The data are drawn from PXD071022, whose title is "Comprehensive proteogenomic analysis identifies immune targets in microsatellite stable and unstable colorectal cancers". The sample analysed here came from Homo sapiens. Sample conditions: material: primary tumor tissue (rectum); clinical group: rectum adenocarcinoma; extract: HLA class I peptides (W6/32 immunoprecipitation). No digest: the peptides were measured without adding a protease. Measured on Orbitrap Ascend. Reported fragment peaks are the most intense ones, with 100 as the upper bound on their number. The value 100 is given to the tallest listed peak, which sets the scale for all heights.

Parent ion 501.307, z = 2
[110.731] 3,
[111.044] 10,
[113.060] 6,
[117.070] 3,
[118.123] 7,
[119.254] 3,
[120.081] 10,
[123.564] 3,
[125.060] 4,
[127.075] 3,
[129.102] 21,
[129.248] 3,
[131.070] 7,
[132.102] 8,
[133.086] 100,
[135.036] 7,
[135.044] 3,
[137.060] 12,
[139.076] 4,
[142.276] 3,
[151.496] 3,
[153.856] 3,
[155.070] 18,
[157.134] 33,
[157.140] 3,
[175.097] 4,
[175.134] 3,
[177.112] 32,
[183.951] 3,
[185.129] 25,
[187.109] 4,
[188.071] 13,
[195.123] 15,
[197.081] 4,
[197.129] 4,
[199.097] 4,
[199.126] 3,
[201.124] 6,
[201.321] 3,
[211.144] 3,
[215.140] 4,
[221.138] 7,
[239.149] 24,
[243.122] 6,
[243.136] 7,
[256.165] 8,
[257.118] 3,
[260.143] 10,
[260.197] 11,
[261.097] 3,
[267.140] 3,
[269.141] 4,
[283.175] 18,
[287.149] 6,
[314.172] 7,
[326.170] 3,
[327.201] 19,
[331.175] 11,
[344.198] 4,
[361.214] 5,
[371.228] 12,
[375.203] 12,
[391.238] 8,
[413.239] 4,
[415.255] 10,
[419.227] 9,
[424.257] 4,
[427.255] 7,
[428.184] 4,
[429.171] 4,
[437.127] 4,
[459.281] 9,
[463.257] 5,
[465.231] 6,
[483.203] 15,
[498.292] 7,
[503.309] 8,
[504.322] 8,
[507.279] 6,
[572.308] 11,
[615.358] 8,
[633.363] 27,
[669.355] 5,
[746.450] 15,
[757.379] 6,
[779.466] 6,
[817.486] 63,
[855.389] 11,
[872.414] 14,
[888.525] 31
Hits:
- LAAIEIMKL | 99%
Matched intensity: 29%
Neutral mass: 1000.599 Da
Peak assignments: [(132.102, "y1"), (157.134, "a2"), (185.129, "b2"), (256.165, "b3"), (260.197, "y2"), (314.172, "internal AIE"), (391.238, "y3"), (427.255, "internal AIEI"), (498.292, "b5"), (504.322, "y4"), (615.358, "y5-H2O"), (633.363, "y5"), (746.450, "y6"), (817.486, "y7"), (888.525, "y8")]